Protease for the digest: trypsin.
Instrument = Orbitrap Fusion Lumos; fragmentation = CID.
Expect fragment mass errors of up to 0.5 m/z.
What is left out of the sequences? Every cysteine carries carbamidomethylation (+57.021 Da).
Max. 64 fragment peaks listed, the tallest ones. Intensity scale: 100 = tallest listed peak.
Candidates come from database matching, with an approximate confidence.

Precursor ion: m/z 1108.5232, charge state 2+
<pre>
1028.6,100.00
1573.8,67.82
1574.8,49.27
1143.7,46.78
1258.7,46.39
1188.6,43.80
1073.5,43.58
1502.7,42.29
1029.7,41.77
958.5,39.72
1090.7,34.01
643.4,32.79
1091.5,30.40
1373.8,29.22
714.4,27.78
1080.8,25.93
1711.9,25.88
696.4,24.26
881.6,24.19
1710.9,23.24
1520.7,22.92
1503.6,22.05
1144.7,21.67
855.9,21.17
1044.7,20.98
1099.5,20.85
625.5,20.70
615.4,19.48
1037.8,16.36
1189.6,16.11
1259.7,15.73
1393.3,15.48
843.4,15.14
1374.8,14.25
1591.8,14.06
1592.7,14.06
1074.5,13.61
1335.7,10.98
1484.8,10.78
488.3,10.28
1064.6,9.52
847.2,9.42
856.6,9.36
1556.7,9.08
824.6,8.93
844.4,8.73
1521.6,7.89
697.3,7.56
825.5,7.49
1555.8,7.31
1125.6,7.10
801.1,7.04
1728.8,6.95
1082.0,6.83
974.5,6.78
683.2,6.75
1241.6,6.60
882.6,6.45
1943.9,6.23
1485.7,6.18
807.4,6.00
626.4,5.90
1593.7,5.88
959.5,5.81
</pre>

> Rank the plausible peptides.
AAYSLHAEDDDFGQAHTLVR (prob. 0.99)

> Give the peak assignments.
{"625.5": "y5", "824.6": "y7", "881.6": "y8", "1028.6": "y9", "1143.7": "y10", "1258.7": "y11", "1373.8": "y12", "1502.7": "y13", "1573.8": "y14", "1710.9": "y15", "1037.8": "y18++", "643.4": "b6", "714.4": "b7", "843.4": "b8", "958.5": "b9", "1073.5": "b10", "1188.6": "b11", "1335.7": "b12", "1520.7": "b14", "1591.8": "b15", "1728.8": "b16", "807.4": "y7-NH3", "1125.6": "y10-H2O", "1241.6": "y11-NH3", "1484.8": "y13-H2O", "1555.8": "y14-H2O", "1556.7": "y14-NH3", "615.4": "a6", "488.3": "b5-H2O or y4", "696.4": "b7-H2O or y6", "855.9": "y15++ or b16-H2O++", "1099.5": "p-H2O++", "626.4": "y5 isotope", "844.4": "b8 isotope", "882.6": "y8 isotope", "959.5": "b9 isotope", "1029.7": "y9 isotope", "1074.5": "b10 isotope", "1144.7": "y10 isotope", "1189.6": "b11 isotope", "1259.7": "y11 isotope", "1374.8": "y12 isotope", "1521.6": "b14 isotope", "1574.8": "y14 isotope", "1592.7": "b15 isotope", "1711.9": "y15 isotope"}

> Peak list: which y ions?
y5, y7, y8, y9, y10, y11, y12, y13, y14, y15 and y18.